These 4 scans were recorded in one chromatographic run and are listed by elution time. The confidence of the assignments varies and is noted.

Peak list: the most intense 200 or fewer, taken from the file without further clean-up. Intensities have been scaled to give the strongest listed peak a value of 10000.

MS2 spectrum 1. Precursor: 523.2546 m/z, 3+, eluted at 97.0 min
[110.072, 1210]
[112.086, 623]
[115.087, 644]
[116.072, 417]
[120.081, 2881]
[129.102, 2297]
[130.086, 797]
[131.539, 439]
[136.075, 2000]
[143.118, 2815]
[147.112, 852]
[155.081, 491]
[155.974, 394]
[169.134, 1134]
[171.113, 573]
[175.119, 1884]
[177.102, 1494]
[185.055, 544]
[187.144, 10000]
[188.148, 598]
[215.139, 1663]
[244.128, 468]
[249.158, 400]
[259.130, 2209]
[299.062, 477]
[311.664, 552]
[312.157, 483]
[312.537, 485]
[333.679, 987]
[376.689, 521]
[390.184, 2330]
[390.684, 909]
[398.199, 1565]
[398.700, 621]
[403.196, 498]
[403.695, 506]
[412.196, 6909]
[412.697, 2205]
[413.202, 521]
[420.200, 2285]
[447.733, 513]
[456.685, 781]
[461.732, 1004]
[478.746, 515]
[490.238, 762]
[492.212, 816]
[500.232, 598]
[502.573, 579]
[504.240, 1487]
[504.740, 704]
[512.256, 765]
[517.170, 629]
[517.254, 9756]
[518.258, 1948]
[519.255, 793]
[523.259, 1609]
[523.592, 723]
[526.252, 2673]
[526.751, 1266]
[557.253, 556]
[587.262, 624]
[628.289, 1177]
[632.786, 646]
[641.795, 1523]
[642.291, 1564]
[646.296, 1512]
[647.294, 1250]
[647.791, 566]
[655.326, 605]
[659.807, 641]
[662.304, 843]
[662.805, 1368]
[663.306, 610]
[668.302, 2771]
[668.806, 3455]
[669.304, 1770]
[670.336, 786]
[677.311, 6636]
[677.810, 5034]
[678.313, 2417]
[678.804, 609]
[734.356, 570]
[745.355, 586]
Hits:
1) TIASALVEVEPGGMR, carrying a calcium ion in place of two protons (+37.947 Da) at an undetermined site - very likely, 90%
Peak assignments:
  112.086 imm. R-17
  155.081 int PG
  175.119 y1
  187.144 a2
  188.148 a2 13C
  215.139 b2
  259.130 y5^2
  420.200 y4
  456.685 y8^2
  500.232 y5-17
  517.254 y5
  518.258 y5 13C
  628.289 y6-18
  632.786 y12-18^2
  641.795 y12^2
  642.291 y12^2 13C
  646.296 y6
  647.294 y6 13C
  668.302 y13-18^2
  668.806 y13-17^2
  669.304 y13-17^2 13C
  677.311 y13^2
  677.810 y13^2 13C
  678.313 y13^2 13C2
  745.355 y7

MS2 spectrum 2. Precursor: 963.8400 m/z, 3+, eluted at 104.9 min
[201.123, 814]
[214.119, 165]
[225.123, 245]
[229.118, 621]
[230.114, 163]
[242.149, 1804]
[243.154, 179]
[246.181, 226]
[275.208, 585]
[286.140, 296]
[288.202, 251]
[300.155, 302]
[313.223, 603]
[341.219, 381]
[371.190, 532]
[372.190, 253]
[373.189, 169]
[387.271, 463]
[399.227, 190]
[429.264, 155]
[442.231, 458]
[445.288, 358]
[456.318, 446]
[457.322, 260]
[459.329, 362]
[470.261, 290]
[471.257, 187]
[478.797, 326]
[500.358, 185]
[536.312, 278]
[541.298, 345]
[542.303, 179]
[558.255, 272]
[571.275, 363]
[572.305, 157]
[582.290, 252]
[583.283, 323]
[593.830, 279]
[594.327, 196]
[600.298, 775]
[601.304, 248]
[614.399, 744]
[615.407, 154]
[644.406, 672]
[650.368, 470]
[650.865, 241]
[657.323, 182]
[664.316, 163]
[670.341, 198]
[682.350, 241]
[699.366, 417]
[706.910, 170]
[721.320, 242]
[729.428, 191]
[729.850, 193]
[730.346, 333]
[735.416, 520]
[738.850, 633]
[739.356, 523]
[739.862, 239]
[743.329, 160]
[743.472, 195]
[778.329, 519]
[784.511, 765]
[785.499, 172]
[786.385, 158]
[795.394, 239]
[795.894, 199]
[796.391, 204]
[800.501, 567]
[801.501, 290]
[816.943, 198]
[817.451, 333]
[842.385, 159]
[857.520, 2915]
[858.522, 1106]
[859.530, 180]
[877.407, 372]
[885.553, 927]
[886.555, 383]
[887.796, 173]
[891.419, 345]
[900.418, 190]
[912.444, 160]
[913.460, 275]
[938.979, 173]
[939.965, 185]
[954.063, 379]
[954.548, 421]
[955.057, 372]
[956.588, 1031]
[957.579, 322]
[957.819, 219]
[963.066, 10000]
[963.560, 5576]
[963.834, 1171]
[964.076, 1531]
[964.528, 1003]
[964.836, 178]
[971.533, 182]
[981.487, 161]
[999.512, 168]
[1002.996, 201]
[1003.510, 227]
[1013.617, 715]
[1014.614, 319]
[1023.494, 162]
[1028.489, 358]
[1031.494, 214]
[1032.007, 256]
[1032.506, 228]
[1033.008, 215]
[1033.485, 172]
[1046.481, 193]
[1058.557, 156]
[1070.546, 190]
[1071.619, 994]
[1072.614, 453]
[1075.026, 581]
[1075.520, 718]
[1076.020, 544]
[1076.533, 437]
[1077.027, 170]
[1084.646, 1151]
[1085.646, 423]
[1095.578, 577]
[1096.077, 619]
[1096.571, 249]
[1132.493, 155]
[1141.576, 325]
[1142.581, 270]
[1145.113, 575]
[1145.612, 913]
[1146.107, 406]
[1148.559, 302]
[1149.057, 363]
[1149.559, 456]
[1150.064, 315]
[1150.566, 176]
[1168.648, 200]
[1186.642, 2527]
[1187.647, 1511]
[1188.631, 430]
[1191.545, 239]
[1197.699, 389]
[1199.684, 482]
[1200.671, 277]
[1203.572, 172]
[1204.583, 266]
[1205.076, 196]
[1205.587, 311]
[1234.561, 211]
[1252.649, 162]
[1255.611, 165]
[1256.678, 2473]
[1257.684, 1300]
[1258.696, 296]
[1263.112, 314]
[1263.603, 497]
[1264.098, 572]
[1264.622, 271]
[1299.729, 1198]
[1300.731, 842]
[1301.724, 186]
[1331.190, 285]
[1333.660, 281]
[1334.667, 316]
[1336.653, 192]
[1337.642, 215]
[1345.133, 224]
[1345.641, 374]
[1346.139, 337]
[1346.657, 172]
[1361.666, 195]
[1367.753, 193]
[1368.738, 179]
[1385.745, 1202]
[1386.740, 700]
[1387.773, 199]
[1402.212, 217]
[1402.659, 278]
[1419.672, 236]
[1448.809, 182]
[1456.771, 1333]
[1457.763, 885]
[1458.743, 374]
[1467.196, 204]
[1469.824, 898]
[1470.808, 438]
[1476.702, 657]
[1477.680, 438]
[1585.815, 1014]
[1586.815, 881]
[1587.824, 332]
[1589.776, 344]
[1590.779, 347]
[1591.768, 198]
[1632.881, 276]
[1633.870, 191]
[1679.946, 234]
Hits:
1) DIGTNVVGKDAADYGLIDDVGGVGQAIKK at M+1 - near certain, 99%
Intensity explained: 34%; Residues the ladder does not order: D1-I2, T4-V6, G8-D10, G24-Q25, A26-I27
Peak assignments:
  201.123 a2
  214.119 int NV
  229.118 b2
  275.208 y2
  286.140 b3
  313.223 int AIK
  372.190 int GTNV
  399.227 int GLID
  429.264 y9^2
  459.329 y4
  478.797 y10^2
  536.312 y11^2
  572.305 a6
  582.290 b6-18
  593.830 y12^2
  594.327 y12^2 13C
  600.298 b6
  601.304 b6 13C
  644.406 y6
  650.368 y13^2
  650.865 y13^2 13C
  682.350 b7-17
  699.366 b7
  706.910 y14^2
  729.850 b15-18^2
  730.346 b15-17^2
  735.416 y15^2
  738.850 b15^2
  739.356 b15^2 13C
  739.862 b15^2 13C2
  743.472 y7
  786.385 b16-18^2
  795.394 b16^2
  795.894 b16^2 13C
  796.391 b16^2 13C2
  800.501 y8
  801.501 y8 13C
  816.943 y16^2
  817.451 y16^2 13C
  857.520 y9
  858.522 y9 13C
  859.530 y9 13C2
  956.588 y10
  957.819 prec-17^3
  981.487 b10-18
  999.512 b10
  1058.557 y21-17^2
  1070.546 b11
  1071.619 y11
  1072.614 y11 13C
  1095.578 y22^2
  1096.077 y22^2 13C
  1096.571 y22^2 13C2
  1141.576 b12
  1142.581 b12 13C
  1145.113 y23^2
  1145.612 y23^2 13C
  1146.107 y23^2 13C2
  1168.648 y12-18
  1186.642 y12
  1187.647 y12 13C
  1299.729 y13
  1300.731 y13 13C
  1301.724 y13 13C2
  1402.659 b14-17
  1419.672 b14
  1469.824 y15
  1476.702 b15
  1589.776 b16
  1590.779 b16 13C
  1632.881 y16

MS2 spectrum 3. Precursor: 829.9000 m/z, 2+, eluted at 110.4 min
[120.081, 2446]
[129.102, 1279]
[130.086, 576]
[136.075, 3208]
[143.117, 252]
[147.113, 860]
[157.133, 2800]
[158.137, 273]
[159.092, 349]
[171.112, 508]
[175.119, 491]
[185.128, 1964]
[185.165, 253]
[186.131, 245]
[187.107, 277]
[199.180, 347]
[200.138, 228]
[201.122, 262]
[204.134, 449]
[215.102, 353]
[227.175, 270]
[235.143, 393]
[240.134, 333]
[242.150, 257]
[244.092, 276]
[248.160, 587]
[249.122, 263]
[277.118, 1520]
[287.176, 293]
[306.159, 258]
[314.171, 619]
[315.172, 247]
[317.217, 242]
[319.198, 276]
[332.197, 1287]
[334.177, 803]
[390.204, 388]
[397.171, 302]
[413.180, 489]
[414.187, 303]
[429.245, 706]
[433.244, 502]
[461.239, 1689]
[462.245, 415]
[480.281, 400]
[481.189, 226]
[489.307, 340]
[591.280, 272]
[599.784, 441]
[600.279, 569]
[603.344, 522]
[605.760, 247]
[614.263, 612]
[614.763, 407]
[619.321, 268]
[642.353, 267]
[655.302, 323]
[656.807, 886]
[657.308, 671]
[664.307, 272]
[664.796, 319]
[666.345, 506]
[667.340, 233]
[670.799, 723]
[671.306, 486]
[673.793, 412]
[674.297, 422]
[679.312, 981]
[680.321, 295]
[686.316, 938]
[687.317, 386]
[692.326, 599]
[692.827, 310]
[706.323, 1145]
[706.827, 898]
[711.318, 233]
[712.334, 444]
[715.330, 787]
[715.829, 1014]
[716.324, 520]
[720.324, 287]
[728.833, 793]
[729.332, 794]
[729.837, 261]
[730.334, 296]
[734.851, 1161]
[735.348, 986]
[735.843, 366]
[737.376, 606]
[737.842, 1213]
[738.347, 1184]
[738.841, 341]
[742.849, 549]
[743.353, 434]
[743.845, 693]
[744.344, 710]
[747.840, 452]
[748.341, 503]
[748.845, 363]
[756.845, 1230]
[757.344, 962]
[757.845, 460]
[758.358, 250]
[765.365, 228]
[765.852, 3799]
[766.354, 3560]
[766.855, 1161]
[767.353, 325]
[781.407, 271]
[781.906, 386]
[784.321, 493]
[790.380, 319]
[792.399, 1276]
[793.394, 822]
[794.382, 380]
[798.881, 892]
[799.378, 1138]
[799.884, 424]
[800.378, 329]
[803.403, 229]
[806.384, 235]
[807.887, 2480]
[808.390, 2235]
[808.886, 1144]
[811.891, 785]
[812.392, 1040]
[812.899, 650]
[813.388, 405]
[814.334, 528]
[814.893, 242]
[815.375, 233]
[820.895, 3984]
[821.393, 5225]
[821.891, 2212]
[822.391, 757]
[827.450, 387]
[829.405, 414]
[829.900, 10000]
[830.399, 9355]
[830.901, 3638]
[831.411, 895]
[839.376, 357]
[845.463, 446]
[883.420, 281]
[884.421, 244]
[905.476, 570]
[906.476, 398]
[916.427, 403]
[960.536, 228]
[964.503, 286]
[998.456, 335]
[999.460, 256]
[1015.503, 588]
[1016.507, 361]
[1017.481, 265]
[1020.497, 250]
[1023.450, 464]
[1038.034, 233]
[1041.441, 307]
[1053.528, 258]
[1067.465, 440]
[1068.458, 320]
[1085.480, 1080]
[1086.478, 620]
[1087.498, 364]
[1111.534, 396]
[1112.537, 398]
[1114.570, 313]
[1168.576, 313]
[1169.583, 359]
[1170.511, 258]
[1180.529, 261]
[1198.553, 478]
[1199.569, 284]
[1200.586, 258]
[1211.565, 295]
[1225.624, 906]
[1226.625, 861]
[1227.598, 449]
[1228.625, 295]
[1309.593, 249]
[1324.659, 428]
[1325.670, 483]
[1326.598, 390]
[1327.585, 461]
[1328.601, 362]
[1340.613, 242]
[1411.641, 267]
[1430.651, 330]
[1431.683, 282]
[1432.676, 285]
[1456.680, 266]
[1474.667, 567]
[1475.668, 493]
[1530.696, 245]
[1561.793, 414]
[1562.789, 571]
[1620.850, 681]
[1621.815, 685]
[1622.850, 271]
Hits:
1) AIFEISDEINGLATK and a calcium ion in place of two protons (+37.947 Da), position not fixed by the fragments - very likely, 90%
Peak assignments:
  120.081 imm. F
  129.102 y1-18
  130.086 y1-17
  147.113 y1
  157.133 a2
  158.137 a2 13C
  185.128 b2
  186.131 b2 13C
  242.150 int GLA
  248.160 y2
  319.198 y3
  332.197 b3
  390.204 int IFE
  433.244 a4
  461.239 b4
  462.245 b4 13C
  489.307 y5
  591.280 y11-17^2
  599.784 y11^2
  603.344 y6
  655.302 y12-18^2
  664.307 y12^2
  728.833 y13-18^2
  729.332 y13-17^2
  729.837 y13-17^2 13C
  730.334 y13-17^2 13C2
  737.842 y13^2
  738.347 y13^2 13C
  794.382 y14^2
  814.334 b7
  820.895 prec-18^2
  821.393 prec-17^2
  821.891 prec-17^2 13C
  822.391 prec-17^2 13C2
  827.450 y8-18
  829.900 prec^2
  830.399 prec^2 13C
  830.901 prec^2 13C2
  831.411 prec^2 13C3
  845.463 y8
  998.456 y9
  999.460 y9 13C
  1067.465 y10-18
  1085.480 y10
  1086.478 y10 13C
  1170.511 b10
  1198.553 y11
  1309.593 y12-18
  1327.585 y12
  1340.613 b12
  1411.641 b13
  1456.680 y13-18
  1474.667 y13
  1475.668 y13 13C

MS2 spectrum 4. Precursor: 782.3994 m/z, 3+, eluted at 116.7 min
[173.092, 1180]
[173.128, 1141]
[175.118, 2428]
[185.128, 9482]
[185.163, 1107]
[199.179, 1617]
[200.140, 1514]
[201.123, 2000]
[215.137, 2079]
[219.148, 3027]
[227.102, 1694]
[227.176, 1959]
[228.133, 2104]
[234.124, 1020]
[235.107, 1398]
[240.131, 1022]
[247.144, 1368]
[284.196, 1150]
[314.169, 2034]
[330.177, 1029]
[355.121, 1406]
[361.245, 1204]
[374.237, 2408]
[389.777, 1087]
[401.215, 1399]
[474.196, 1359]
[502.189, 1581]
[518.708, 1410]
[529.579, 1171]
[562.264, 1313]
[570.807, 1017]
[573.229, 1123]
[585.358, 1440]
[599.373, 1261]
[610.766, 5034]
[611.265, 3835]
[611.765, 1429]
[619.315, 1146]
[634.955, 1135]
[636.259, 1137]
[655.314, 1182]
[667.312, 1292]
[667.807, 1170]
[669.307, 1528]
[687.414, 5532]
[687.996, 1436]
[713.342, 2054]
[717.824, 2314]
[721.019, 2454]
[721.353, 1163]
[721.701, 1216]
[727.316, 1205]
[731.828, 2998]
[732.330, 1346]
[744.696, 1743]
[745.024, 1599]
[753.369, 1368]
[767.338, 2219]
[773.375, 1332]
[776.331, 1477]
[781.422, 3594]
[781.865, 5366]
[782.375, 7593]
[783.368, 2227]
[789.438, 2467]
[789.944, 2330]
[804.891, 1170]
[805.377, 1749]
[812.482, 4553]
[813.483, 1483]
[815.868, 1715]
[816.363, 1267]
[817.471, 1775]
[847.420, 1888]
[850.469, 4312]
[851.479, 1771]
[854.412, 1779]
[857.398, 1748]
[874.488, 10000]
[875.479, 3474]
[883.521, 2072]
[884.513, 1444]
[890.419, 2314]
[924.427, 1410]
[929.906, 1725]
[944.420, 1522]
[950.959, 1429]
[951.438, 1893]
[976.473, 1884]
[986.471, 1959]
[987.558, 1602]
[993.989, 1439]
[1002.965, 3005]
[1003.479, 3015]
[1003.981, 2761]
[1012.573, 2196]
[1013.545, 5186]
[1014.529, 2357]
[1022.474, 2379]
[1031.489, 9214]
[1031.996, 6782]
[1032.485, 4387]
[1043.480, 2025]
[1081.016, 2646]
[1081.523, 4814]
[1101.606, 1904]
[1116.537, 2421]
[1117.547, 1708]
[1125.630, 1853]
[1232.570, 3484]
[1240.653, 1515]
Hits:
1) IAVGPEAVGC(cam)IDIEAPIIDNLK and a potassium ion in place of a proton (+37.956 Da), position not fixed by the fragments - toss-up, 40%
Peak assignments:
  185.128 b2
  228.133 int AVG
  284.196 b3
  314.169 int IEA
  374.237 y3
  687.996 y19^3
  721.019 y20^3
  721.353 y20^3 13C
  744.696 y21^3
  804.891 y14^2
  812.482 y7
  813.483 y7 13C
  854.412 y15^2
  883.521 y8
  993.989 y18-18^2
  1002.965 y18^2
  1012.573 y9
  1022.474 y19-18^2
  1031.489 y19^2
  1031.996 y19^2 13C
  1081.016 y20^2
  1081.523 y20^2 13C
  1116.537 y21^2
  1125.630 y10

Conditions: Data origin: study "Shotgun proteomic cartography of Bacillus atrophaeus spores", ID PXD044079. The origin of the sample is Bacillus atrophaeus ATCC 9372. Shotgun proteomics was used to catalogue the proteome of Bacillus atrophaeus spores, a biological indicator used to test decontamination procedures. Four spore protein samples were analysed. Experimental condition: strain: ATCC 9372; material: spores; extract: SDS-PAGE single band, trypsin digest. Digestion enzyme: trypsin. Acquisition was done on Q Exactive HF.